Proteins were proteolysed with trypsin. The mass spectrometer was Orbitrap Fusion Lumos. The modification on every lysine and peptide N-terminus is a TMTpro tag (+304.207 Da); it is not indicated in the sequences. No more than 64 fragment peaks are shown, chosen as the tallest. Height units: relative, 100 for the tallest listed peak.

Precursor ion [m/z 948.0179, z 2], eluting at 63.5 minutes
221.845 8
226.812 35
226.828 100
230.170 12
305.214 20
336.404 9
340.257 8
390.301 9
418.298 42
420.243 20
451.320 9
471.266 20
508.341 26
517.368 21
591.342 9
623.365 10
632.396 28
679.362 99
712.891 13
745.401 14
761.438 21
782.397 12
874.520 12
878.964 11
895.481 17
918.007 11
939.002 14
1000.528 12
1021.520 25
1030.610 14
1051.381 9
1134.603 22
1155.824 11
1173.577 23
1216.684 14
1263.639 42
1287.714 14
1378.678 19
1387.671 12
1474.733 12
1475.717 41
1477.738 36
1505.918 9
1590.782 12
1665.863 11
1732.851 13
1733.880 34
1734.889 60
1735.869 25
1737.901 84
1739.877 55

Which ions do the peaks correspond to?
y5 = 471.266, y7 +AH = 679.362, y11 = 1021.520, y12 +L = 1134.603, y13 +E = 1263.639, y14 +D = 1378.678, y15 +V = 1477.738, b1 +I = 418.298, b2 +V = 517.368, b3 +D = 632.396, b4 +E = 761.438, b5 +L = 874.520, b7 +GV = 1030.610, b9 +AD = 1216.684, b10 +A = 1287.714, b11++ +H = 712.891, a1 = 390.301, precursor-H2O++ = 939.002, tag ion = 305.214

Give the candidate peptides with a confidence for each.
IVDELGVADAHPAGAR
Reliability: 99%

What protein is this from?
2-methylcitrate dehydratase (Bd2500, Q6MKA6), residues 422 to 437.

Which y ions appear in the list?
y5, y7, y11, y12, y13, y14 and y15.

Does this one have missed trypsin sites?
Zero missed sites.